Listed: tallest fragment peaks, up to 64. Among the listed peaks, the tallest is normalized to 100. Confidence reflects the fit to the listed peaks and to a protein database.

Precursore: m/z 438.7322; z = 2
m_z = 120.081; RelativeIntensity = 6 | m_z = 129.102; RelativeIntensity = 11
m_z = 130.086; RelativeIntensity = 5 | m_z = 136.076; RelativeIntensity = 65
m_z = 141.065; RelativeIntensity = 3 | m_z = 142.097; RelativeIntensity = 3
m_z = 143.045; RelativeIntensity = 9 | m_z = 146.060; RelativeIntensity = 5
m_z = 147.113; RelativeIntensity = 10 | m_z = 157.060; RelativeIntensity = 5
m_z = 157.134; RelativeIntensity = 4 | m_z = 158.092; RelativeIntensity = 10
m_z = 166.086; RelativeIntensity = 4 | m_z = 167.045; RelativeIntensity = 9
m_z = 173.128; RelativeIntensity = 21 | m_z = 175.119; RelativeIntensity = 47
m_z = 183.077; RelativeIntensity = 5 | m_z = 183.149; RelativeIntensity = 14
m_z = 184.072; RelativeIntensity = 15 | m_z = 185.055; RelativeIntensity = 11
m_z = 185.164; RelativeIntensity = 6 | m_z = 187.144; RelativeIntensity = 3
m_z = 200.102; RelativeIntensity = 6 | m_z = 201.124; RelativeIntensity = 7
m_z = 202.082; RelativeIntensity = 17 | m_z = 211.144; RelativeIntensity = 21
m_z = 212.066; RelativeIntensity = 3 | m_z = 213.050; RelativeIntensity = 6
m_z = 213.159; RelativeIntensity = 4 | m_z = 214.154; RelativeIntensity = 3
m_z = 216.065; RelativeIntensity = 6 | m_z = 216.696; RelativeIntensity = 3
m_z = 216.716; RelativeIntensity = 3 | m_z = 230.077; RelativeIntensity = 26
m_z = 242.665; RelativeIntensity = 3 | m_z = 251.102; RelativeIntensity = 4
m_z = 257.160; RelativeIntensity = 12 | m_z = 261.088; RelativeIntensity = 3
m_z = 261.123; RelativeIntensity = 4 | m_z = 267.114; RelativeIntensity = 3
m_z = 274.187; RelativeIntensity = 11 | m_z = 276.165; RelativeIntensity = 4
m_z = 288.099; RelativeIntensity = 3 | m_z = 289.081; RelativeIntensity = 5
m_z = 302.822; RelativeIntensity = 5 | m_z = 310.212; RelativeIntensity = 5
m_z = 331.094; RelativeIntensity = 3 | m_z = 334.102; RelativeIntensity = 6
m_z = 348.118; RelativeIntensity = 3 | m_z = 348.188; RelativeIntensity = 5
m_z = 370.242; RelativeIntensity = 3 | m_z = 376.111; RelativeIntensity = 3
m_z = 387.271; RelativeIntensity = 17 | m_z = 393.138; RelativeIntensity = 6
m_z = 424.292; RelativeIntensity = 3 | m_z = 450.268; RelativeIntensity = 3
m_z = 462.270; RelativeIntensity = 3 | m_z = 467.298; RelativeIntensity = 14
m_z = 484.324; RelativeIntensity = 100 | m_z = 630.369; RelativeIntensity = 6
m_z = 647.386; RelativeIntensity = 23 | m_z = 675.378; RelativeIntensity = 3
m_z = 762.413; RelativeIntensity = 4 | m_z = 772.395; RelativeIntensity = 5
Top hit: NDYPLVR - firm
Mods: none
Bond coverage: 6 of 6
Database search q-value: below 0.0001
Fragment matches:
m/z 136.08: immonium Y
m/z 158.09: y1-NH3+
m/z 175.12: y1+
m/z 183.15: PL-CO internal
m/z 185.16: LV-CO internal
m/z 202.08: a2+
m/z 211.14: PL internal
m/z 212.07: b2-H2O+
m/z 213.05: b2-NH3+
m/z 213.16: LV internal
m/z 230.08: b2+
m/z 242.67: y4++
m/z 257.16: y2-NH3+
m/z 261.12: YP internal
m/z 274.19: y2+
m/z 310.21: PLV internal
m/z 370.24: y3-NH3+
m/z 376.11: b3-NH3+
m/z 387.27: y3+
m/z 393.14: b3+
m/z 467.30: y4-NH3+
m/z 484.32: y4+
m/z 647.39: y5+
m/z 762.41: y6+

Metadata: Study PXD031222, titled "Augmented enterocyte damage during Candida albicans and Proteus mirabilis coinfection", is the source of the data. Species listed for the study: Candida albicans and Proteus mirabilis HI4320. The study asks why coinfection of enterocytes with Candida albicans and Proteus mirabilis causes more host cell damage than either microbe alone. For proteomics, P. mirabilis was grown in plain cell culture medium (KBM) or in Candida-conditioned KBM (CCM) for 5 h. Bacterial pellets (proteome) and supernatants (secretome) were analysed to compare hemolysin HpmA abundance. Experimental condition: strain: HI4320; medium: KBM cell culture medium; treatment: none (unconditioned medium); time: 5 h. Protein digestion was performed with trypsin. MS instrument: Q Exactive HF.